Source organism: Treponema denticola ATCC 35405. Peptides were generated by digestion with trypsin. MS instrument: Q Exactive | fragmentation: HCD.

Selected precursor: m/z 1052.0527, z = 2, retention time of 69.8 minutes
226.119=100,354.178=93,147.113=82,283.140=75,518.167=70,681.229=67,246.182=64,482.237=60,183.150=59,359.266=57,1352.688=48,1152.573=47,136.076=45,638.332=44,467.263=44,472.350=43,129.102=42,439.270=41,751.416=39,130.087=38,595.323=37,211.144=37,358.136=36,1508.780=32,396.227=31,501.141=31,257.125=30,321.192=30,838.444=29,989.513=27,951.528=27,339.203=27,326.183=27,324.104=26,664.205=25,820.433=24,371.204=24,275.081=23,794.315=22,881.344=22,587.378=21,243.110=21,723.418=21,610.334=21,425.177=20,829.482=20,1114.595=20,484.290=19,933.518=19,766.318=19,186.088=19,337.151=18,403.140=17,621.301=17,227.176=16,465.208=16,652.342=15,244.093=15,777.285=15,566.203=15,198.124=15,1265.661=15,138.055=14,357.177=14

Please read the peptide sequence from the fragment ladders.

Since the precursor at m/z 1052.0527 has charge 2+, its neutral mass is 2102.091 Da.

Stepping through the y ions from the C-terminus, beginning from water plus a proton (19.018):
y1 147.113: +128.095 = K
y2 246.182: +99.069 = V
y3 359.266: +113.084 = L/I
y4 472.350: +113.084 = L/I
y5 587.378: +115.028 = D
y7 829.482: +242.104 = a gap that could be N + Q
y8 989.513: +160.031 = C(+57.02)
y9 1152.573: +163.060 = Y
y10 1265.661: +113.088 = L/I
y11 1352.688: +87.027 = S
y 1508.780: +156.092 = a gap that could be R, or G + V
Taking the last y ion from MH+ leaves 594.32 = unidentified residues

b ions in order from the N-terminus, measured from a proton (1.007):
b2 211.144: +210.137 = a gap that could be L/I + P
b3 339.203: +128.059 = Q
b4 396.227: +57.024 = G
b5 467.263: +71.036 = A
b6 595.323: +128.060 = Q
b7 652.342: +57.019 = G
b8 751.416: +99.074 = V
b9 838.444: +87.028 = S
b10 951.528: +113.084 = L/I
b11 1114.595: +163.067 = Y

Together the steps give (210.137 Da)QGAQGVSLYC(cam)(242.104 Da)DLLVK, with each open stretch written as its mass. Each L may be isoleucine.

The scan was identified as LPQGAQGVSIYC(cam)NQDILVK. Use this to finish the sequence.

The gap of 210.137 is LP, calculated 210.137.
The gap of 242.104 is NQ, calculated 242.102.
Whole peptide: calculated 2102.083 Da, measured 2102.091.

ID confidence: 0.95
Explained peaks:
m/z 129.102: y(1)-H2O
m/z 130.087: y(1)-NH3
m/z 136.076: immonium Y
m/z 147.113: y(1)
m/z 183.150: a(2)
m/z 186.088: internal QG
m/z 198.124: internal PQ-CO
m/z 211.144: b(2)
m/z 226.119: internal PQ
m/z 227.176: internal IL
m/z 243.110: internal NQ
m/z 244.093: internal QD
m/z 246.182: y(2)
m/z 257.125: internal QGA
m/z 275.081: internal C(cam)N
m/z 283.140: internal PQG
m/z 321.192: b(3)-H2O
m/z 324.104: internal YC(cam)
m/z 339.203: b(3)
m/z 354.178: internal PQGA
m/z 357.177: internal QDI
m/z 358.136: internal NQD
m/z 359.266: y(3)
m/z 396.227: b(4)
m/z 403.140: internal C(cam)NQ
m/z 439.270: a(5)
m/z 467.263: b(5)
m/z 472.350: y(4)
m/z 482.237: internal PQGAQ
m/z 518.167: internal C(cam)NQD
m/z 566.203: internal YC(cam)NQ
m/z 587.378: y(5)
m/z 595.323: b(6)
m/z 652.342: b(7)
m/z 723.418: a(8)
m/z 751.416: b(8)
m/z 820.433: b(9)-H2O
m/z 829.482: y(7)
m/z 838.444: b(9)
m/z 933.518: b(10)-H2O
m/z 951.528: b(10)
m/z 989.513: y(8)
m/z 1114.595: b(11)
m/z 1152.573: y(9)
m/z 1265.661: y(10)
m/z 1352.688: y(11)
m/z 1508.780: y(13)